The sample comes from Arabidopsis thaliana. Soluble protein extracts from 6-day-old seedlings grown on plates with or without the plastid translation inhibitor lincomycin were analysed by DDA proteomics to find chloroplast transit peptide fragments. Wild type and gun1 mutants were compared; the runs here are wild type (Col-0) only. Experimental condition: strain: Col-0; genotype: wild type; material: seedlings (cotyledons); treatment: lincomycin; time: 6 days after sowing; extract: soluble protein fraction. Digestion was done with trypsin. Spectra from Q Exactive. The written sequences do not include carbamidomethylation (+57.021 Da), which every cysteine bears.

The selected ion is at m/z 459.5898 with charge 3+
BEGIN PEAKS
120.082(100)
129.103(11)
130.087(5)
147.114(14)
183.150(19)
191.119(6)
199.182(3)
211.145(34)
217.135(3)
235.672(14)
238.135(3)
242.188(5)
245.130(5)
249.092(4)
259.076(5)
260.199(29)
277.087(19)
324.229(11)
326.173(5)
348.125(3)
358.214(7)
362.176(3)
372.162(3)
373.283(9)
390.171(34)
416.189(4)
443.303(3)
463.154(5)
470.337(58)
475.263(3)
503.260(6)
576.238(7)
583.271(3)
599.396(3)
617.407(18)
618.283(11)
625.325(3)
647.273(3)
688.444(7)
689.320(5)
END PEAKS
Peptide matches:
  M(+15.99)ELIDAAFPLLK	very strong, 99%
Monoisotopic mass: 1375.7421 Da
Mass error: +3.9 ppm
Intensity explained: 92%
Bond coverage: 10 of 11
Neutral mass: 1375.748 Da
Fragment assignments: {"immonium F": 120.08, "y1-H2O": 129.10, "y1-NH3": 130.09, "y1": 147.11, "int(PL-CO)": 183.15, "int(PL)": 211.15, "int(FP-CO)": 217.14, "y4++": 235.67, "y2-H2O": 242.19, "int(FP)": 245.13, "a2": 249.09, "b2-H2O": 259.08, "y2": 260.20, "b2": 277.09, "int(PLL)": 324.23, "b3-CH4SO": 326.17, "int(FPL)": 358.21, "a3": 362.18, "b3-H2O": 372.16, "y3": 373.28, "b3": 390.17, "y4": 470.34, "a4": 475.26, "b4": 503.26, "y5": 617.41, "b5": 618.28, "b6-CH4SO": 625.33, "y6": 688.44, "b6": 689.32}